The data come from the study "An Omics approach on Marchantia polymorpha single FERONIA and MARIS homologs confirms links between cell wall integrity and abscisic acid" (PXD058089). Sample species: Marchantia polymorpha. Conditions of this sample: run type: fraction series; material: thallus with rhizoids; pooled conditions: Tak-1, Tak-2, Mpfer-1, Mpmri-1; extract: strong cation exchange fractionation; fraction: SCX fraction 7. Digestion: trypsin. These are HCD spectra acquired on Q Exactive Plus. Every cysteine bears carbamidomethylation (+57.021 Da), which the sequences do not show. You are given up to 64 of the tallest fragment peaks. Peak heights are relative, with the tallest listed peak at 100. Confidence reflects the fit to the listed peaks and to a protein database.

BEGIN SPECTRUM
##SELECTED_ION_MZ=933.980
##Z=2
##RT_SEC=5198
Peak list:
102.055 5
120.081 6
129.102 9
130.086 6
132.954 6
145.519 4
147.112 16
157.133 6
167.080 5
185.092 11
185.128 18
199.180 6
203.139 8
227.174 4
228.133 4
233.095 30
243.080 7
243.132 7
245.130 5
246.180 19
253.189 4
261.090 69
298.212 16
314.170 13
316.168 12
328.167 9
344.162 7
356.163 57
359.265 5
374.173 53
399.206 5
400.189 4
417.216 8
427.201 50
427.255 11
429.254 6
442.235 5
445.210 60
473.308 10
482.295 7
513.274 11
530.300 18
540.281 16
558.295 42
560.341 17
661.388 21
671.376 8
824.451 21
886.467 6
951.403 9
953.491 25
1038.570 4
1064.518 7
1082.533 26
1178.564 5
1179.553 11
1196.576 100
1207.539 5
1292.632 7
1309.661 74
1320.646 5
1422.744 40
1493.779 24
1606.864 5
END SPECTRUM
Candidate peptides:
* EMLALINEEYTSNIVK, 99%
Mods: none
Formula: C82H135N19O28S
Calculated monoisotopic mass: 1865.9445 Da
Intensity explained: 86%
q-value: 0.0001
Protein's organism: Marchantia polymorpha
Residues the ladder does not order: E1-M2
Fragment annotation:
y10	1196.576
y11	1309.661
b2	261.090
b4	445.210
b3-H2O	356.163
b3	374.173
b4-H2O	427.201
b5	558.295
y12	1422.744
a2	233.095
y9	1082.533
y8	953.491
y13	1493.779
y7	824.451
y6	661.388
y2	246.180
a5	530.300
internal LA	185.128
y5	560.341
y1	147.112
b5-H2O	540.281
internal LAL	298.212
internal MLA	316.168
y10-NH3	1179.553
y4	473.308
y1-H2O	129.102
b6	671.376
a4	417.216
y9-H2O	1064.518
b2-H2O	243.080
y11-NH3	1292.632
internal MLAL	429.254
internal LA-CO	157.133
y1-NH3	130.086
internal LI-CO	199.180
y3	359.265
internal ML	245.130
a1	102.055
y10-H2O	1178.564
y14	1606.864
internal LI	227.174
internal IN	228.133